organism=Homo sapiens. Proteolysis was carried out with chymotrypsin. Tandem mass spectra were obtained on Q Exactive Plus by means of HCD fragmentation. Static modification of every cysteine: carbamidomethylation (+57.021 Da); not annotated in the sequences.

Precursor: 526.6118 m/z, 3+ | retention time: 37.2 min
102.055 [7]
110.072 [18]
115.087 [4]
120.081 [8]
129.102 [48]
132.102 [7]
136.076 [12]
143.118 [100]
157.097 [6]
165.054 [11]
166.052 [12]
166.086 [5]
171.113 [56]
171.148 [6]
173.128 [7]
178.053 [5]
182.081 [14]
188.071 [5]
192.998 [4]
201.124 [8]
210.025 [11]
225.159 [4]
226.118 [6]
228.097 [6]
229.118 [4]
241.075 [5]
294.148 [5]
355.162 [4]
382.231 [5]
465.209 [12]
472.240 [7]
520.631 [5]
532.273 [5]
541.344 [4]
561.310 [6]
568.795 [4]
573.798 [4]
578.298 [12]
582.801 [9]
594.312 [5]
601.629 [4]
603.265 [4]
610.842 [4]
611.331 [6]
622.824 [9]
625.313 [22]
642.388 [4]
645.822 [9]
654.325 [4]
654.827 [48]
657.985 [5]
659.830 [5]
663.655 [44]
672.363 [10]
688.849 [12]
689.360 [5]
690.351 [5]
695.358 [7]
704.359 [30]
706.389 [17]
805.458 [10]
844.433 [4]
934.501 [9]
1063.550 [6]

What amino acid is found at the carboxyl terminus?
It is methionine (M).

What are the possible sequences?
AVVGSTEEVKIGNKM[+15.9949]
How sure: high
Alternatives: -

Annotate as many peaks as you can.
ion	m/z
a2	143.118
b2	171.113
y12++	654.827
internal VG-CO	129.102
y13++	704.359
y6	706.389
y4	465.209
y1	166.052
y5	578.298
y7	805.458
y13-CH4SO++	672.363
y12-CH4SO++	622.824
y8	934.501
y12-H2O++	645.822
y10++	582.801
internal EV-CO	201.124
y13-H2O++	695.358
imm E	102.055
internal VG	157.097
y9	1063.550
y2	294.148
y9++	532.273
y6-NH3	689.360
internal EV	229.118
y10-H2O++	573.798
y6-CH4SO	642.388

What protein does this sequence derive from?
Septin-11 (SEPTIN11, Q9NVA2), residues 235 to 249.